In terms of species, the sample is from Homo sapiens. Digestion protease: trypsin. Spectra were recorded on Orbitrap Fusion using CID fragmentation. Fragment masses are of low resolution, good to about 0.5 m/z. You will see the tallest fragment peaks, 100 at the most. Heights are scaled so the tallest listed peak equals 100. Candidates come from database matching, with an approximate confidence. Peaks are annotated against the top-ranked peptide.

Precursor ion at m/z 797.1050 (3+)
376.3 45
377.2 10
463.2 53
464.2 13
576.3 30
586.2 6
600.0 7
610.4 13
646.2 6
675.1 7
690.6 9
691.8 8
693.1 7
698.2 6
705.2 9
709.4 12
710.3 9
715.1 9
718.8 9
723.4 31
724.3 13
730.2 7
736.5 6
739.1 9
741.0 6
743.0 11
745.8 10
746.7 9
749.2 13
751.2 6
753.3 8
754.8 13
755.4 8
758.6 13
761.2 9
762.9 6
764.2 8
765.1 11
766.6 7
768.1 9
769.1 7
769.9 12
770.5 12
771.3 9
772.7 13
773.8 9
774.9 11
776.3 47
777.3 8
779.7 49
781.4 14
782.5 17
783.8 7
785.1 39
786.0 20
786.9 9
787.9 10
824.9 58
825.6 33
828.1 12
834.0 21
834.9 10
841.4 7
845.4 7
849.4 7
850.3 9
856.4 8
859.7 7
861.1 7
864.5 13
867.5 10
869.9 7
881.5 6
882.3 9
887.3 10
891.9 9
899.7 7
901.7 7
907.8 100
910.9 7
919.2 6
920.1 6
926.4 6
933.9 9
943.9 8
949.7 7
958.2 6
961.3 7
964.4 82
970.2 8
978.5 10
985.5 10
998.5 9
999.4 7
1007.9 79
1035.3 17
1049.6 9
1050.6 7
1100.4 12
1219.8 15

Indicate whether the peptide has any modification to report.
Yes, list a TMT 6/10/11-plex tag on the N-terminus, acetylation on K8, carbamidomethylation on C9 and a TMT 6/10/11-plex tag on K16.

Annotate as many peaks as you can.
y1+ 376.3; y1+ 13C 377.2; y2+ 463.2; y2+ 13C 464.2; y3+ 576.3; b8++ 610.4; b9++ 690.6; y4+ 723.4; y4+ 13C 724.3; b12-H2O++ 824.9; b12++ 834.0; b5+ 864.5; y6+ 881.5; b13++ 907.8; b14++ 964.4; b6+ 978.5; b15-H2O++ 998.5; b15++ 1007.9; b7+ 1049.6; b7+ 13C 1050.6; b8+ 1219.8

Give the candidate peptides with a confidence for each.
[+229.1629]-VFQFLNAK[+42.0106]C[+57.0215]ESAFLSK[+229.1629], confident, 99%

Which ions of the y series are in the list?
y1, y2, y3, y4 and y6.

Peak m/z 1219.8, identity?
That's b8+ at m/z 1219.8, in other words the first 8 residues (VFQFLNAK), charge 1+.

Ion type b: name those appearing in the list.
b5, b6, b7, b8, b9, b12, b13, b14 and b15.

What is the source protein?
Large ribosomal subunit protein eL24 (RPL24, P83731), residues 28 to 43.